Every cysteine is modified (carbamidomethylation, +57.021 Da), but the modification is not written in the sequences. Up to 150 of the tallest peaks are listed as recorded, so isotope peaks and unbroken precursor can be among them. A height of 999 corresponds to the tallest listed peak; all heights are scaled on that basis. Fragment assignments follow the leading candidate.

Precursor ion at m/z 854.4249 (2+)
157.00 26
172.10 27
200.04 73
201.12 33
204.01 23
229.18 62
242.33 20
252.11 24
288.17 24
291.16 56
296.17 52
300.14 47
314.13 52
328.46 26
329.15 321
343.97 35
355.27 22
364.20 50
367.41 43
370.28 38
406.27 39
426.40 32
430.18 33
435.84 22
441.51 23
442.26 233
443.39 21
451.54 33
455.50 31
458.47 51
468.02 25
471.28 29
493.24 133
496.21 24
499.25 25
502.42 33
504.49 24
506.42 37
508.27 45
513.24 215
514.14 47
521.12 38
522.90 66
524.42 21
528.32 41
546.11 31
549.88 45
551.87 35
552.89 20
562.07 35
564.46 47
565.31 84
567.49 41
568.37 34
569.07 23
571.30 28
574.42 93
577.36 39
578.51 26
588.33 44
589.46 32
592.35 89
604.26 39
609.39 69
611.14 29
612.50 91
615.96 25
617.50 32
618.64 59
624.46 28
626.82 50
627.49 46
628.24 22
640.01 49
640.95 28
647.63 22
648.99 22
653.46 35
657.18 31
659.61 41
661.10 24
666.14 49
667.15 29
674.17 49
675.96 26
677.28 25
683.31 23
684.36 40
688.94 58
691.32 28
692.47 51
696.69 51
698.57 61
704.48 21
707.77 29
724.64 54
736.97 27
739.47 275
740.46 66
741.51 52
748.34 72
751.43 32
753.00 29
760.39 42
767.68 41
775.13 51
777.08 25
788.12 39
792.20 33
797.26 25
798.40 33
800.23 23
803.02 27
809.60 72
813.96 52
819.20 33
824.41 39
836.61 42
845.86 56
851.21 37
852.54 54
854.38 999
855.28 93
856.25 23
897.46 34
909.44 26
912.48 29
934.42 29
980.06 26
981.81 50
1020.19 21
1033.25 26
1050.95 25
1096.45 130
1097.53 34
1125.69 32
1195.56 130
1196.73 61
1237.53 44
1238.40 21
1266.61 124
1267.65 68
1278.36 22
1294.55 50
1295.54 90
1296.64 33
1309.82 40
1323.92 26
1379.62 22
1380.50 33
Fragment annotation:
ion	m/z
y3	291.16
y4	406.27
y5	493.24
y6	592.35
y7	739.47
y10	1096.45
y11	1195.56
y12	1266.61
y13	1379.62
b2	200.04
b3	329.15
b4	442.26
b5	513.24
b5-17	496.21
a2	172.10
b4 13C	443.39
b5 13C	514.14
y7 13C	740.46
y10 13C	1097.53
y11 13C	1196.73
y12 13C	1267.65
Candidates: {"[Carbamyl]-GVELAVDEIFVSDGSK": "90%"}
PTMs: carbamylation on the N-terminus; Calculated monoisotopic mass: 1706.8363 Da; Mass error: -0.6 ppm; Explained intensity: 27%; Backbone bonds with an ion: 10 of 15; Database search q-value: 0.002; Observed mass: 1706.835 Da; Residues whose order the peaks leave open: G1-V2, D7-I9, G14-K16

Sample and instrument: Digestion was done with trypsin. Instrument: Orbitrap Fusion Lumos; fragmentation: HCD. Fragments were measured at unit resolution, so match them within 0.5 m/z.